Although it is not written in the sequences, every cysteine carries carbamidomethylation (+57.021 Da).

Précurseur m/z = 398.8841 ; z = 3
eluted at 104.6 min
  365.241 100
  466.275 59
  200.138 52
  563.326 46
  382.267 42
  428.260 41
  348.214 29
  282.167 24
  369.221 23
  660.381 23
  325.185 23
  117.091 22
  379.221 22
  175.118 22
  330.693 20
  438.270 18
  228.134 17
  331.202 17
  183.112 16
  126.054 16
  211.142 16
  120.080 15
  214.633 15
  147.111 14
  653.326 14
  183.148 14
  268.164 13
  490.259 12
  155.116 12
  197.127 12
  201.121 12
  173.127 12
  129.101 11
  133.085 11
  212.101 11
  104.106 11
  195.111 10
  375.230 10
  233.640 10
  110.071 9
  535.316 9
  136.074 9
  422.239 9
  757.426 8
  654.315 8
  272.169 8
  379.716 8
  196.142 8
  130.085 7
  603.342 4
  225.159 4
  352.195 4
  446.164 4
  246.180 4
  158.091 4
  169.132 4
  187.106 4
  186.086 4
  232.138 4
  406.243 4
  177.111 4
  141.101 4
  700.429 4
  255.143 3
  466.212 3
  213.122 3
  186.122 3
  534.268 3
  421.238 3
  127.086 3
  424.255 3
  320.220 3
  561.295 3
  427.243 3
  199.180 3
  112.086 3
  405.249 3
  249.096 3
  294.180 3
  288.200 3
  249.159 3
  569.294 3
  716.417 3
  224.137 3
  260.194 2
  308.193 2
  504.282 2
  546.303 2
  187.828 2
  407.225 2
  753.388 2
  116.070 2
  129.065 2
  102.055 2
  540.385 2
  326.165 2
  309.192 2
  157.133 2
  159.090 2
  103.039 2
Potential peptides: {"[Carbamyl]-APEPPPPPPPR": "90%"}
Mods: carbamylation on the N-terminus | Calculated monoisotopic mass: 1193.6193 Da | Precursor error: +9.3 ppm | Intensity explained: 27% | Bond coverage: 8 of 10 | Neutral mass: 1193.630 Da
Interpreted peaks: 175.118 y1; 272.169 y2; 369.221 y3; 466.275 y4; 233.640 y4++; 563.326 y5; 282.167 y5++; 660.381 y6; 330.693 y6++; 757.426 y7; 379.221 y7++; 212.101 b2; 158.091 y1-NH3; 255.143 y2-NH3; 352.195 y3-NH3; 546.303 y5-NH3; 102.055 immonium E; 112.086 immonium R-NH3

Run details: Taxon: Homo sapiens. Sample details: material: colorectal tissue, microdissected cells (FFPE); clinical group: adenoma. Fragmentation | HCD.